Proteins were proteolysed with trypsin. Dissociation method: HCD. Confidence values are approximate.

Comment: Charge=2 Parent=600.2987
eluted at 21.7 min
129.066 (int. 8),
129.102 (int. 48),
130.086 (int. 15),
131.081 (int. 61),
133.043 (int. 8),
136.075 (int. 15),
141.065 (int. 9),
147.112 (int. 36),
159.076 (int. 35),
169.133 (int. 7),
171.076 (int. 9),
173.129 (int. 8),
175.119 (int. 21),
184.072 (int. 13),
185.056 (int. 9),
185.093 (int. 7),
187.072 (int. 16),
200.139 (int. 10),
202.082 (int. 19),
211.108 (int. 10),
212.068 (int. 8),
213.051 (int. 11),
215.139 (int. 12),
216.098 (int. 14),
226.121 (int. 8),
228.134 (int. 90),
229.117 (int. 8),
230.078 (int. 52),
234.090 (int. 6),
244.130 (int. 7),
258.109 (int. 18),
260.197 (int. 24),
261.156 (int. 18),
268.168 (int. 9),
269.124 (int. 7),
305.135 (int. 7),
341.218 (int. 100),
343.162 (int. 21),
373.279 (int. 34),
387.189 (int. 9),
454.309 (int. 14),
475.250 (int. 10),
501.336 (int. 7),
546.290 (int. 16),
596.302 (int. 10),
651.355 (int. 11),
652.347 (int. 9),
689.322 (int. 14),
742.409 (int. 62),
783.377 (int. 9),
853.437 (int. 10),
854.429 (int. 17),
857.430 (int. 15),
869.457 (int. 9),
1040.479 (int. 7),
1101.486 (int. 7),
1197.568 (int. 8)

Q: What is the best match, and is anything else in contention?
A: NDLDPVAAQEK
How sure: confident

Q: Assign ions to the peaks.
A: y1-H2O+ (129.102) | y1-NH3+ (130.086) | y1+ (147.112) | a2+ (202.082) | b2-H2O+ (212.068) | b2-NH3+ (213.051) | b2+ (230.078) | int. PVA (268.168) | b3+ (343.162) | y3-NH3+ (387.189) | y4+ (475.250) | y5+ (546.290) | int. PVAAQE (596.302) | y7+ (742.409) | y8+ (857.430)

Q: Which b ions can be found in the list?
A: b2 and b3.

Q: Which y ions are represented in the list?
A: y1, y4, y5, y7 and y8.